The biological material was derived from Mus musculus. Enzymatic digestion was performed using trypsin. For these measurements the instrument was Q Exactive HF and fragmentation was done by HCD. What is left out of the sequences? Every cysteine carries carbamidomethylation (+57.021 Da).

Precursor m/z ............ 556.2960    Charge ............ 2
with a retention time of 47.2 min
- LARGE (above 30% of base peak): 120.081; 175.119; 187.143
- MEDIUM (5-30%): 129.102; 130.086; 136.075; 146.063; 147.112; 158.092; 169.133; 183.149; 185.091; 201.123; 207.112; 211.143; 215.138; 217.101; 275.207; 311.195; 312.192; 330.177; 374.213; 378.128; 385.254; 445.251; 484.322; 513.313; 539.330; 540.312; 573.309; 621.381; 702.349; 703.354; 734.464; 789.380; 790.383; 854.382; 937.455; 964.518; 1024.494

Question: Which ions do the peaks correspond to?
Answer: y1 at 175.119 | y3 at 385.254 | y4 at 484.322 | y5 at 621.381 | y5++ at 311.195 | y6 at 734.464 | y8 at 964.518 | b3 at 378.128 | y1-NH3 at 158.092 | int. PI-CO at 183.149 | int. PI at 211.143 | F immonium at 120.081

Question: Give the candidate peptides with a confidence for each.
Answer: FN[Deamidated]DIHVPIR, probability 0.98

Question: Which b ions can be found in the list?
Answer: b3.